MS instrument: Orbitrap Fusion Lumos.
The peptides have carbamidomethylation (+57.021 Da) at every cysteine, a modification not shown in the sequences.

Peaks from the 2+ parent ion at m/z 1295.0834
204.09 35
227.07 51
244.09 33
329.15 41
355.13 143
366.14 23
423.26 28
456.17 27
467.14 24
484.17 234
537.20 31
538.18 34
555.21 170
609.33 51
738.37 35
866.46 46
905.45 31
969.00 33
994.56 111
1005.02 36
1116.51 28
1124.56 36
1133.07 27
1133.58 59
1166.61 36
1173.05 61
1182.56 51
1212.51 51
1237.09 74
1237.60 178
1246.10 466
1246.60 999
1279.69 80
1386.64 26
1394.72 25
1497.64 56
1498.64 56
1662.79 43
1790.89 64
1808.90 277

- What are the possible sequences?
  {"[Acetyl]-S[Phospho]DQEAKPSTEDLGDKKEGEYIK": "very strong, 99%"}

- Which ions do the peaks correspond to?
  y_3 (423.26) | y_5 (609.33) | y_6 (738.37) | y_7 (866.46) | y_8 (994.56) | y_10 (1166.61) | y_11 (1279.69) | y_12 (1394.72) | y_16 (1808.90) | y_17^2 (969.00) | y_20^2 (1133.07) | y_16-18 (1790.89) | y_20-17^2 (1124.56) | b_2-98 (227.07) | b_3-98 (355.13) | b_4-98 (484.17) | b_5-98 (555.21) | b_11-98 (1212.51) | b_14-98 (1497.64) | b_20-98^2 (1116.51) | b_21-98^2 (1173.05) | precursor-98^2 (1246.10) | int DQ (244.09) | int QEA (329.15) | y_20^2 13C (1133.58) | precursor-98^2 13C (1246.60) | b_14-98 13C (1498.64)

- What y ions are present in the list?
  y3, y5, y6, y7, y8, y10, y11, y12, y16, y17 and y20.

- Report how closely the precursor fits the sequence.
  The calculated m/z is 1295.0838, so the error is -0.3 ppm.

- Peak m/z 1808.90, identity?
  m/z 1808.90 is identified as y_16, representing the last 16 residues (PSTEDLGDKKEGEYIK), charge 1+.